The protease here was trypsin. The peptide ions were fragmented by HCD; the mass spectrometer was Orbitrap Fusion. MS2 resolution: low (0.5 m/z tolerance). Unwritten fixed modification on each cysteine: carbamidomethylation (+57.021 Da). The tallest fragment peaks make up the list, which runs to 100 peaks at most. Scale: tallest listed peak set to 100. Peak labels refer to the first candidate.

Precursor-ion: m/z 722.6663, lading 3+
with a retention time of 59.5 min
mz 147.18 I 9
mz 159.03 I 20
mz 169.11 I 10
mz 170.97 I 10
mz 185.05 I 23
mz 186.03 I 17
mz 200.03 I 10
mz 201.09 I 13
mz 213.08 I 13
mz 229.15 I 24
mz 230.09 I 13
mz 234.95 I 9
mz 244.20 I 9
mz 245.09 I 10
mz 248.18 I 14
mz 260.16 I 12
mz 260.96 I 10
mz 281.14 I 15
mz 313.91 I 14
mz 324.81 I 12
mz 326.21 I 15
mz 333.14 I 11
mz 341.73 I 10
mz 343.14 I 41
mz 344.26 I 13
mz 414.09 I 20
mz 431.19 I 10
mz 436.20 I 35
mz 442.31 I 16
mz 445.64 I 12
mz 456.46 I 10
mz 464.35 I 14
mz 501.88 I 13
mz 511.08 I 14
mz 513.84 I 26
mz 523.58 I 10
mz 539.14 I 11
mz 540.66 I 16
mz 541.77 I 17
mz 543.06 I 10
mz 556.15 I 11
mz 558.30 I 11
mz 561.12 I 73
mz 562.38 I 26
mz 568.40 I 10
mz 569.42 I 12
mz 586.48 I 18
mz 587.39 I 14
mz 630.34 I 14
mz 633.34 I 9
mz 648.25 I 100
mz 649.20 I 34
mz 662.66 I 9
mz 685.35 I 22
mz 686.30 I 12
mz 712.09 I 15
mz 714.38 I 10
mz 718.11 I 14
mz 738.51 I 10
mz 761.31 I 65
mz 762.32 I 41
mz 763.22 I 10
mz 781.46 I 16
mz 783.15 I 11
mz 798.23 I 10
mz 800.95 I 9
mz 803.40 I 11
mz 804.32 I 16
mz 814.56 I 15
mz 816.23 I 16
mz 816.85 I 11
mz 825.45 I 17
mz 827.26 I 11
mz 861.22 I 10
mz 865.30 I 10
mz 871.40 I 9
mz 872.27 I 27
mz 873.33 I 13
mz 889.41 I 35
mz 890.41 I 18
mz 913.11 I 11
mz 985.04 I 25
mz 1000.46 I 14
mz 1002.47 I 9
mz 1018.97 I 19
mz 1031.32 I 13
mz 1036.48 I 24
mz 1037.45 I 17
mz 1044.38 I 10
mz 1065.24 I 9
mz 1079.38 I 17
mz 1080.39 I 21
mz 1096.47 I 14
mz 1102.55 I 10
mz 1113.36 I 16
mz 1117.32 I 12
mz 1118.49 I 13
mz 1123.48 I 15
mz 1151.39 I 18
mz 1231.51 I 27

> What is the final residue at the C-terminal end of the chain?
Lysine, i.e. K.

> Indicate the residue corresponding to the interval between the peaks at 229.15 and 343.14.
Gap 113.99: asparagine (N), residue mass 114.04.

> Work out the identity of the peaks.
{"y1 +K": 147.18, "y2 +T": 248.18, "y5 +PSE": 561.12, "y6 +S": 648.25, "y6++": 324.81, "y7 +L": 761.31, "y8 +Q": 889.41, "y9 +F": 1036.48, "y10 +S": 1123.48, "y10++": 562.38, "b2 +VE": 229.15, "b3 +N": 343.14, "b5 +VN": 556.15, "b6 +E": 685.35, "b14++": 803.40, "y8-H2O": 871.40, "a2": 201.09, "y6 M+1": 649.20, "b6 M+1": 686.30, "y7 M+1": 762.32, "y8 M+1": 890.41, "y9 M+1": 1037.45}

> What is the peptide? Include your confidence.
VENVNEDNESFQLSPSETK (99%)

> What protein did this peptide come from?
Copper amine oxidase domain protein (HMPREF0389_01545, D6GTV6), residues 182 to 200.

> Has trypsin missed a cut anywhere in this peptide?
No.

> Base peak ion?
The peak at m/z 648.25 is the ion y6, which here means the last 6 residues (SPSETK), charge 1+.